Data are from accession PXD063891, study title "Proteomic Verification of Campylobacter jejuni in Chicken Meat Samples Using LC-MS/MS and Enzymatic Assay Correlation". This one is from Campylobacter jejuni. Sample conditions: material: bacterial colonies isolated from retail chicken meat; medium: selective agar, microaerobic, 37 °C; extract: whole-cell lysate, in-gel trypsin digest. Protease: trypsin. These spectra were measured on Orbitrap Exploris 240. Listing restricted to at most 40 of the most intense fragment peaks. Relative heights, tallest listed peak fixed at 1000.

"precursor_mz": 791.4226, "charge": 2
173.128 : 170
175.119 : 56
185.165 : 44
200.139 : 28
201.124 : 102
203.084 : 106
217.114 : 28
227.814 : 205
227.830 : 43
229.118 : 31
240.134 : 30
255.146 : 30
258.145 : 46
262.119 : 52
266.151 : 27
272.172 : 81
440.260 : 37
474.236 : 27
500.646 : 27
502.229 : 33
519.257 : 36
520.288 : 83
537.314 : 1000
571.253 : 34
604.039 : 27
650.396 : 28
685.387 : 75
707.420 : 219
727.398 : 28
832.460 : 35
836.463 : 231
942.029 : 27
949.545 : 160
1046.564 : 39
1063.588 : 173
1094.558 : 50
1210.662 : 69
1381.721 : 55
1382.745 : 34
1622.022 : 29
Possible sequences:
1. SLGNFNLEGIPPAPR, probability 99%
PTMs: none
Mass error: -0.3 ppm
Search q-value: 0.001
Neutral mass: 1580.831 Da
Interpreted peaks: 173.128 a2 | 175.119 y1 | 201.124 b2 | 240.134 b3-H2O | 255.146 y2-NH3 | 258.145 b3 | 262.119 internal NF | 266.151 internal PPA | 272.172 y2 | 440.260 y4 | 502.229 b5-NH3 | 519.257 b5 | 520.288 y5-NH3 | 537.314 y5 | 650.396 y6 | 707.420 y7 | 836.463 y8 | 949.545 y9 | 1046.564 y10-NH3 | 1063.588 y10 | 1210.662 y11 | 1381.721 y13